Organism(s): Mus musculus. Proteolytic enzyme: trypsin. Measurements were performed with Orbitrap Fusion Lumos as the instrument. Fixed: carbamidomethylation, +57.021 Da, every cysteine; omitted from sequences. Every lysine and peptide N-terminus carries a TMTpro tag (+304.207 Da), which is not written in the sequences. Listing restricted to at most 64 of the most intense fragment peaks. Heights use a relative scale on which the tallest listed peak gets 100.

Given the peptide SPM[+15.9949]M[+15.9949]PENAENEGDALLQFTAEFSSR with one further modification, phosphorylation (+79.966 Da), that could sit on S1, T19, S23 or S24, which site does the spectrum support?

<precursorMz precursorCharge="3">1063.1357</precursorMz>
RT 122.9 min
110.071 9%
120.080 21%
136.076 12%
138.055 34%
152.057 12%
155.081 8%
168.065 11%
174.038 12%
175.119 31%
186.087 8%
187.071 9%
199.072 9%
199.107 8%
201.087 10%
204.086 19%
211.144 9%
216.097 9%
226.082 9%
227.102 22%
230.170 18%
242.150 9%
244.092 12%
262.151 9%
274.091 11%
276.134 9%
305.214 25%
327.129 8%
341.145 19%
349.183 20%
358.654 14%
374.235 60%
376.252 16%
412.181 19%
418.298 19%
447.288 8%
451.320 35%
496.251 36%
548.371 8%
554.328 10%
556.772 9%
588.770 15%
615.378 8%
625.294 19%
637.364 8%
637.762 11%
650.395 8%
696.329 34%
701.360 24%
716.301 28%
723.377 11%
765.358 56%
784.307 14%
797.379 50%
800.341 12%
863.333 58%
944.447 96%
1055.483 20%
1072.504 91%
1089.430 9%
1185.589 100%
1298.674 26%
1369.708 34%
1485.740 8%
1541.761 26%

The assignment to S1 agrees with y8 at 944.447, y9 at 1072.504 and y10 at 1185.589, while the assignment to T19 does not. Ion(s) y8 at 944.447, y9 at 1072.504 and y10 at 1185.589: match for S1, no match for S23. Modification at S1 explains y8 at 944.447, y9 at 1072.504 and y10 at 1185.589; modification at S24 does not. Modification site S1, peptide S[+79.9663]PM[+15.9949]M[+15.9949]PENAENEGDALLQFTAEFSSR.

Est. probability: 99%
Annotated peaks:
ion	m/z
imm(F)	120.080
y1	175.119
int. NA	186.087
int. EG	187.071
int. PE-CO	199.107
int. AE	201.087
int. EN-CO	216.097
int. EN-H2O	226.082
int. PE	227.102
int. LQ	242.150
int. EN	244.092
y2	262.151
int. QF	276.134
intact tag	305.214
int. PEN	341.145
y3	349.183
int. PENA	412.181
y4	496.251
y5	625.294
y6	696.329
b3	716.301
b4-H3PO4	765.358
y7	797.379
b4	863.333
y8	944.447
y9-NH3	1055.483
y9	1072.504
b6	1089.430
y10	1185.589
y11	1298.674
y12	1369.708
y14	1541.761